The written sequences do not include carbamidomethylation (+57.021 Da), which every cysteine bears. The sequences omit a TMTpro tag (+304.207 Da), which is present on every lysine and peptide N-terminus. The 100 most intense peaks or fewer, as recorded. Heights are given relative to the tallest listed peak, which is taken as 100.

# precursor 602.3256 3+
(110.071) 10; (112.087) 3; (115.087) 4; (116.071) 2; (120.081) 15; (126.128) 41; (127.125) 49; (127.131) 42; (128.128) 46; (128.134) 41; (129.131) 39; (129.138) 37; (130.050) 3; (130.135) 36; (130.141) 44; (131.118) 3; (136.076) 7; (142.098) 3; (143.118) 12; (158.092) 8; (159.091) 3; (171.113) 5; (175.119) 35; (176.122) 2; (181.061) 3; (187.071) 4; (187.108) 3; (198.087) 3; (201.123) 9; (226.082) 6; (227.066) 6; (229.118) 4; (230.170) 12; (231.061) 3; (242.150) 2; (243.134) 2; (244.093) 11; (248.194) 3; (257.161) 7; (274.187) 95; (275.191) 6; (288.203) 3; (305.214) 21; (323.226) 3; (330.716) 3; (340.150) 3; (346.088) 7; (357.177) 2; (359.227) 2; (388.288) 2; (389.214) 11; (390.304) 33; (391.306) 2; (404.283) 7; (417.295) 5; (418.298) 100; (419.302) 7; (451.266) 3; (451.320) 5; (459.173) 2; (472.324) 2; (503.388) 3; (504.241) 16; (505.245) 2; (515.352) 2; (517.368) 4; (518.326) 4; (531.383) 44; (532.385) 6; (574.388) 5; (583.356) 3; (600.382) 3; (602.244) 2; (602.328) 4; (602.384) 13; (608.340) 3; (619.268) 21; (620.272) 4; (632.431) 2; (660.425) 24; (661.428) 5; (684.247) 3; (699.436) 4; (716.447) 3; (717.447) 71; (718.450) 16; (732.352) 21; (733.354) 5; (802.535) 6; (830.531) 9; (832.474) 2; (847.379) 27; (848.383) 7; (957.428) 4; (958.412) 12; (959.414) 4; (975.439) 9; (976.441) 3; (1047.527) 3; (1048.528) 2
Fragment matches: immonium R-NH3 = 112.087 | reporter ion = 126.128 | reporter ion = 127.125 | reporter ion = 127.131 | reporter ion = 128.128 | reporter ion = 128.134 | reporter ion = 129.131 | reporter ion = 129.138 | reporter ion = 130.135 | reporter ion = 130.141 | internal GL-CO = 143.118 | y1-NH3 = 158.092 | internal GL = 171.113 | y1 = 175.119 | y1 13C = 176.122 | internal EG = 187.071 | internal DL-CO = 201.123 | internal DL = 229.118 | internal DD = 231.061 | internal LQ = 242.150 | internal IE = 243.134 | internal QD = 244.093 | y2-NH3 = 257.161 | y2 = 274.187 | y2 13C = 275.191 | cleaved tag = 305.214 | internal DDD = 346.088 | internal LQD = 357.177 | y3 = 389.214 | a1 = 390.304 | a1 13C = 391.306 | b1 = 418.298 | b1 13C = 419.302 | internal DLDD = 459.173 | a2 = 503.388 | y4 = 504.241 | y4 13C = 505.245 | b2 = 531.383 | b2 13C = 532.385 | parent³⁺ = 602.328 | y5 = 619.268 | y5 13C = 620.272 | a3 = 632.431 | b3 = 660.425 | b3 13C = 661.428 | b4-H2O = 699.436 | b4 = 717.447 | b4 13C = 718.450 | y6 = 732.352 | y6 13C = 733.354 | a5 = 802.535 | b5 = 830.531 | y7 = 847.379 | y7 13C = 848.383 | y8-H2O = 957.428 | y8-NH3 = 958.412 | y8-NH3 13C = 959.414 | y8 = 975.439 | y8 13C = 976.441
Putative peptide: IIEGLQDLDDDVR
Estimated probability: 0.99
Alternatives: -
Modified residues: only the fixed ones | Elemental formula: C71[13C]7H130N18[15N]2O28 | Monoisotopic mass: 1803.9539 Da | Error: +0.6 ppm | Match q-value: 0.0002 | Protein: TATA-binding protein-associated factor 172 (BTAF1, O14981) | Residues: 435-447 | Observed mass: 1803.955 Da

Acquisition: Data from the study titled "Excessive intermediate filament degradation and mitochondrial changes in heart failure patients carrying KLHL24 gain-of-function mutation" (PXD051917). This one is from Homo sapiens. Cleavage enzyme: trypsin. Setup: Orbitrap Exploris 480, HCD.